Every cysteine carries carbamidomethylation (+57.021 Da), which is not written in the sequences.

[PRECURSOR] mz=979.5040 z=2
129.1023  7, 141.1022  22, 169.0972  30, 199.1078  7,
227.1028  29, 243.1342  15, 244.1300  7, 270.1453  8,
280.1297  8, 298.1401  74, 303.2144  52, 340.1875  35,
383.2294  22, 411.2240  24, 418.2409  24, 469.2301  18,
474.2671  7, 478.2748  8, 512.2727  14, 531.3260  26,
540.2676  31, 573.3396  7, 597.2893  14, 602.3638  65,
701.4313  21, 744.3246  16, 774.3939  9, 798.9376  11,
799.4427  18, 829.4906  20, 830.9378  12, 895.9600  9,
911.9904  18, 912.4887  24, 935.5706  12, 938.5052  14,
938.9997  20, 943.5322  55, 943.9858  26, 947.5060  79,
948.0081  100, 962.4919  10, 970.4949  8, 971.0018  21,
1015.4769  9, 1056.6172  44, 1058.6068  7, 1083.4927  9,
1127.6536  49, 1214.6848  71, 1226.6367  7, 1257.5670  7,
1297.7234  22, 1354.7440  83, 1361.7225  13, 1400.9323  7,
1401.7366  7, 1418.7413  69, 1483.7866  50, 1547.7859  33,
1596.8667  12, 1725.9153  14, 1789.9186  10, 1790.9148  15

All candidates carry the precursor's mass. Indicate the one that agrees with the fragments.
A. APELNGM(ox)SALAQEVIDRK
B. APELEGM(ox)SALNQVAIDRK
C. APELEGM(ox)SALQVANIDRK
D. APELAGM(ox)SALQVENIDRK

The answer is APELEGM(ox)SALNQVAIDRK, option B. Matches (b and y ions) = 11 for A, 24 for B, 21 for C and 11 for D.

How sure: 0.99
Ions assigned: 129.1023 (y1-H2O), 141.1022 (a2), 169.0972 (b2), 199.1078 (int(PE-CO)), 227.1028 (int(PE)), 243.1342 (int(EL)), 270.1453 (a3), 280.1297 (b3-H2O), 298.1401 (b3), 303.2144 (y2), 340.1875 (int(PEL)), 383.2294 (a4), 411.2240 (b4), 418.2409 (y3), 469.2301 (int(PELE)), 512.2727 (a5), 531.3260 (y4), 540.2676 (b5), 597.2893 (b6), 602.3638 (y5), 701.4313 (y6), 744.3246 (b7), 774.3939 (y14++), 798.9376 (y15-CH4SO++), 799.4427 (y15-CH4SO++ isotope), 829.4906 (y7), 830.9378 (y15++), 911.9904 (y17-CH4SO++), 912.4887 (y17-CH4SO++ isotope), 943.5322 (y8), 943.9858 (y17++), 947.5060 (p-CH4SO++), 948.0081 (p-CH4SO++ isotope), 970.4949 (p-H2O++), 1015.4769 (b10), 1056.6172 (y9), 1127.6536 (y10), 1214.6848 (y11), 1297.7234 (y12-CH4SO), 1354.7440 (y13-CH4SO), 1361.7225 (y12), 1418.7413 (y13), 1483.7866 (y14-CH4SO), 1547.7859 (y14), 1596.8667 (y15-CH4SO), 1725.9153 (y16-CH4SO), 1789.9186 (y16), 1790.9148 (y16 isotope)